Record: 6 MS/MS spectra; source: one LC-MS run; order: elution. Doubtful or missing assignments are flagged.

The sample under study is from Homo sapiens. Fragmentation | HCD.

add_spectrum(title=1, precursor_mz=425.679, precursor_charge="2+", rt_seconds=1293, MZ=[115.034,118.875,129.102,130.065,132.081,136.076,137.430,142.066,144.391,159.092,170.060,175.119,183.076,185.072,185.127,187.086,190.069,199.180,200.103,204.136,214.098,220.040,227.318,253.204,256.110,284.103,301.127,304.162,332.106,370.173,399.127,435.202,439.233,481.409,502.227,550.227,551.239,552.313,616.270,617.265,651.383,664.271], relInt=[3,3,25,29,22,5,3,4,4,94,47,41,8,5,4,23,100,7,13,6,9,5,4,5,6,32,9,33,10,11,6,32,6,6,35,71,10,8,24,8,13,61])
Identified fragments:
ion	m/z
y1	175.119
y2	304.162
y3	435.202
y4	550.227
y5	664.271
b2	301.127
b2-NH3	284.103
b3-NH3	399.127
Imm-W	159.092
Proposed sequence: WNDMER - near certain, 99%
Elemental formula: C35H51N11O12S | Share of listed intensity explained: 45% | Bond coverage: 5 of 5 | Measured neutral mass: 849.343 Da

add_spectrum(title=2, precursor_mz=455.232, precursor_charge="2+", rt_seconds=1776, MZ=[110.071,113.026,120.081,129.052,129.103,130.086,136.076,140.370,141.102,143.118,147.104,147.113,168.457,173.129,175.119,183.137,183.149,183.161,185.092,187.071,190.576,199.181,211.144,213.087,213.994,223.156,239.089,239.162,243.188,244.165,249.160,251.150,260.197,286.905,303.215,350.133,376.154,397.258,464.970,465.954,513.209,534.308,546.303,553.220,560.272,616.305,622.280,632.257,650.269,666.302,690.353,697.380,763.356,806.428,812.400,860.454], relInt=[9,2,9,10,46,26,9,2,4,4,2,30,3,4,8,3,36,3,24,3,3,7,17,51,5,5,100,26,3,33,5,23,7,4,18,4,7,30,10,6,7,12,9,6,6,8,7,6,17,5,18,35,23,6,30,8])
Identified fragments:
ion	m/z
y1	147.113
y2	260.197
y3	397.258
y4	534.308
y5	697.380
y6	812.400
b2	213.087
b3	376.154
b4	513.209
b5	650.269
b6	763.356
y1-H2O	129.103
y1-NH3	130.086
b5-H2O	632.257
a2	185.092
int(HL-CO)	223.156
int(HL)	251.150
Imm-H	110.071
Imm-Y	136.076
Proposed sequence: PN[+0.9840]YHHLK - near certain, 99%
Elemental formula: C42H60N12O11 | Share of listed intensity explained: 49% | Bond coverage: 6 of 6 | Protein's organism: Homo sapiens | Measured neutral mass: 908.449 Da

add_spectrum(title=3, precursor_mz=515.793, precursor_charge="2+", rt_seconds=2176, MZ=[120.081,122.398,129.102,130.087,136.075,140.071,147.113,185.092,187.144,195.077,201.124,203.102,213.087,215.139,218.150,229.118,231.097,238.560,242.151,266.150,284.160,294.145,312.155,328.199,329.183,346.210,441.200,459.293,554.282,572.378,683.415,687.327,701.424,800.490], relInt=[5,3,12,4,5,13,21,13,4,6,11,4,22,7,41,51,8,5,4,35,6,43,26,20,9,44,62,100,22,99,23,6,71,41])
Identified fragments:
ion	m/z
y1	147.113
y2	218.150
y3	346.210
y4	459.293
y5	572.378
y6	701.424
y7	800.490
b2	231.097
y1-H2O	129.102
y1-NH3	130.087
y2-NH3	201.124
y3-H2O	328.199
y3-NH3	329.183
y6-H2O	683.415
b2-H2O	213.087
b3-H2O	312.155
b4-H2O	441.200
b5-H2O	554.282
a2	203.102
int(VE)	229.118
int(LQ)	242.151
Proposed sequence: ETVELLQAK - near certain, 99%
Elemental formula: C45H79N11O16 | Share of listed intensity explained: 82% | Bond coverage: 7 of 8 | Protein's organism: Homo sapiens | Measured neutral mass: 1029.571 Da

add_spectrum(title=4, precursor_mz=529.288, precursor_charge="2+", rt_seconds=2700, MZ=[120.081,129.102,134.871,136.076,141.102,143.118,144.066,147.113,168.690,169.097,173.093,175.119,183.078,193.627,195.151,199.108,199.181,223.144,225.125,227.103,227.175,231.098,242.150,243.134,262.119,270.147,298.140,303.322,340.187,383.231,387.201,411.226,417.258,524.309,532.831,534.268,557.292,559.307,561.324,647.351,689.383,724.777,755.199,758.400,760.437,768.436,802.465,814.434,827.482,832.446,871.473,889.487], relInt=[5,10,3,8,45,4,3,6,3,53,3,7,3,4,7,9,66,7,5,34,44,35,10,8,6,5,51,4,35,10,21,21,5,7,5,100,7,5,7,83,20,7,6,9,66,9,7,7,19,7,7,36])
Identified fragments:
ion	m/z
y2	231.098
y3	387.201
y4	534.268
y5	647.351
y6	760.437
y7	889.487
b2	169.097
b3	298.140
b4	411.226
b5	524.309
b7	827.482
y7-H2O	871.473
a2	141.102
a3	270.147
a4	383.231
int(PE-CO)	199.108
int(LL-CO)	199.181
int(EL-H2O)	225.125
int(PE)	227.103
int(LL)	227.175
int(EL)	243.134
int(PEL)	340.187
Imm-F	120.081
Proposed sequence: APELLFRPD - near certain, 99%
Elemental formula: C49H76N12O14 | Share of listed intensity explained: 80% | Bond coverage: 6 of 8 | Protein's organism: Homo sapiens | Measured neutral mass: 1056.561 Da

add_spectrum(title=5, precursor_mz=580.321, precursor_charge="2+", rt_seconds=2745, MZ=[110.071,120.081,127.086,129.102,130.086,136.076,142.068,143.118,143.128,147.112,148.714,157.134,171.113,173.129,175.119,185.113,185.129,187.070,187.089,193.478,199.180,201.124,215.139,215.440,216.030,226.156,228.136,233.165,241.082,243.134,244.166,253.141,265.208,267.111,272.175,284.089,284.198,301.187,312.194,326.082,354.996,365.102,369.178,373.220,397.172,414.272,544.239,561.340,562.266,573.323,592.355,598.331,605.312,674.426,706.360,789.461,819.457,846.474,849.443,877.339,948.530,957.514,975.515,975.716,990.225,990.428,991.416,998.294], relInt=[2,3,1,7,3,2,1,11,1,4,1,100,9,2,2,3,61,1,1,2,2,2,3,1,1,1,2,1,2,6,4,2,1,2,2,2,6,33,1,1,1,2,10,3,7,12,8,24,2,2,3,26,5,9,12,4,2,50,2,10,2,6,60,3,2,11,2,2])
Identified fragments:
ion	m/z
y1	147.112
y2	244.166
y3	301.187
y4	414.272
y5	561.340
y6	674.426
y8	846.474
y9	975.515
b2	185.129
y1-H2O	129.102
y1-NH3	130.086
y2-H2O	226.156
y9-H2O	957.514
a2	157.134
int(IG-CO)	143.118
int(IG)	171.113
int(EG)	187.070
int(LE-CO)	215.139
int(LE)	243.134
Imm-F	120.081
Proposed sequence: ALEGDLFIGPK - toss-up, 50%; alternatively ALEGDIFIGPK - toss-up, 50%
These differ only by I and L, which have the same mass.
Measured neutral mass: 1158.627 Da

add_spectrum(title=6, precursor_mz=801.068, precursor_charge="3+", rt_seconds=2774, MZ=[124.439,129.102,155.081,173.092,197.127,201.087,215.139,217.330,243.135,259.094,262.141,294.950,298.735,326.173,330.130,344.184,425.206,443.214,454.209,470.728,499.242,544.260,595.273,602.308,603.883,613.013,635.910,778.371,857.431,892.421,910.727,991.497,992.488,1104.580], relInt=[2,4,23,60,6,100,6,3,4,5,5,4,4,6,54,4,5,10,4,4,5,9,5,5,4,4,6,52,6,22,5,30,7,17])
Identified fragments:
ion	m/z
y2	262.141
y3	425.206
y7	778.371
y8	892.421
y9	991.497
y10	1104.580
b2	201.087
b3	330.130
b4	443.214
b5	544.260
y1-H2O	129.102
a2	173.092
int(LT-H2O)	197.127
int(LT)	215.139
int(EL)	243.135
int(EE)	259.094
int(ELT-H2O)	326.173
int(ELT)	344.184
Proposed sequence: AEELTSTSVEHIIVNPNAAYDK - very likely, 90%
Elemental formula: C104H165N27O38 | Share of listed intensity explained: 81% | Bond coverage: 10 of 21 | Protein's organism: Homo sapiens | Measured neutral mass: 2400.182 Da